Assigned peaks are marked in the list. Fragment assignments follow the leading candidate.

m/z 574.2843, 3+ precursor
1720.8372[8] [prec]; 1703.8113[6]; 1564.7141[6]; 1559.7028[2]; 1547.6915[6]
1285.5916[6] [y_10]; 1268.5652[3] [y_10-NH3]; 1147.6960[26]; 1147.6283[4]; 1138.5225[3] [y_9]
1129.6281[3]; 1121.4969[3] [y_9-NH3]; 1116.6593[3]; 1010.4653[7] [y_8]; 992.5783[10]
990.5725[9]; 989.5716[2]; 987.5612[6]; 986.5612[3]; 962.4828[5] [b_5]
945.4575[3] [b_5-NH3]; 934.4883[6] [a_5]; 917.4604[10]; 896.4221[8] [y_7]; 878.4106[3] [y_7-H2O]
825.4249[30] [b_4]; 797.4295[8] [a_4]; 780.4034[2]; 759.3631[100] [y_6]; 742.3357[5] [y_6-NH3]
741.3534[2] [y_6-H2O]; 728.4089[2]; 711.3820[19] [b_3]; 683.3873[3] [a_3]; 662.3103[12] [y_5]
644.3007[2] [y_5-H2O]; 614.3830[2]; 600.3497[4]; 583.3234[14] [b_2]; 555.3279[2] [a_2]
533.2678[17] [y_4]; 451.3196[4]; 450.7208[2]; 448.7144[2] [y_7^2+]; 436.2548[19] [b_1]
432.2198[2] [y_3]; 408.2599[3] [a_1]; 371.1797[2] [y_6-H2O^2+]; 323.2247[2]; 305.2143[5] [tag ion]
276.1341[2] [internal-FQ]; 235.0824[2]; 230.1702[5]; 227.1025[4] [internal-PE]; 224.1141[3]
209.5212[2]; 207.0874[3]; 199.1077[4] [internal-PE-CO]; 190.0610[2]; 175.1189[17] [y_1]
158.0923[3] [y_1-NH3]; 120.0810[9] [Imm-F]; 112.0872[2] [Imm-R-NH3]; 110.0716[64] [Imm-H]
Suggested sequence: (+304.21)-MFQNHPETQER
Posterior probability: 0.99
Modified residues: a TMTpro tag on the N-terminus; Chemical formula: C67[13C]7H114N20[15N]2O23S; Calculated monoisotopic mass: 1719.8323 Da; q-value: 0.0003; Source protein: Myoglobin (MB, A0A9F2N9H4); Residues: 33-43; Observed mass: 1719.831 Da; Order not shown by the fragments: Q9-E10

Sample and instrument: Species: Python bivittatus. Conditions of this sample: material: heart ventricle tissue; mixed: pooled feeding timepoints (TMT multiplex). Enzyme: trypsin. The measurements were made on Q Exactive HF-X. Peaks come from MaxQuant's processed lists, in which most multiply charged fragments are given as 1+.